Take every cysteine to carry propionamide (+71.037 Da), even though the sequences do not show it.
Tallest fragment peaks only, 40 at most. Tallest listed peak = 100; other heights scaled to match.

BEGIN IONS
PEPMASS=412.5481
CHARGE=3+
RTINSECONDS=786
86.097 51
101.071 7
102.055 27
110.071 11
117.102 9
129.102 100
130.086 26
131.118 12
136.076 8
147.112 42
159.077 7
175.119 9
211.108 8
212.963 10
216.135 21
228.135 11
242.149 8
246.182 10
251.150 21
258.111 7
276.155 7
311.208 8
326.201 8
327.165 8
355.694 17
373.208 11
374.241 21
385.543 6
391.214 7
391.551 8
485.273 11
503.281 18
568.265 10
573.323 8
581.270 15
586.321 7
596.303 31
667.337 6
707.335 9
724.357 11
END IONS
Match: SKLQEM[Oxidation]EGAVK
Est. probability: 0.99
Elemental formula: C51H90N14O19S; Calculated mass: 1234.6227 Da; Organism: Bos taurus; Precursor neutral mass: 1234.622 Da
What each peak is:
86.097: Imm-L/I
101.071: Imm-Q
102.055: Imm-E
129.102: y1-H2O
130.086: y1-NH3
147.112: y1
216.135: b2
228.135: int GAV
246.182: y2
258.111: int EGA
311.208: b3-H2O
374.241: y4
391.214: p-CH4SO^3+
391.551: p-CH4SO^3+ isotope
485.273: y5-H2O
503.281: y5
586.321: b5

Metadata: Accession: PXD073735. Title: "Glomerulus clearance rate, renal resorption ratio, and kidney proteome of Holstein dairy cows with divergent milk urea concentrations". Species sampled: Bos taurus. The sample: strain: German Holstein; material: kidney cortex and medulla; medium: total mixed ration, 15% crude protein. Protein digestion was performed with trypsin. Spectra from Q Exactive HF.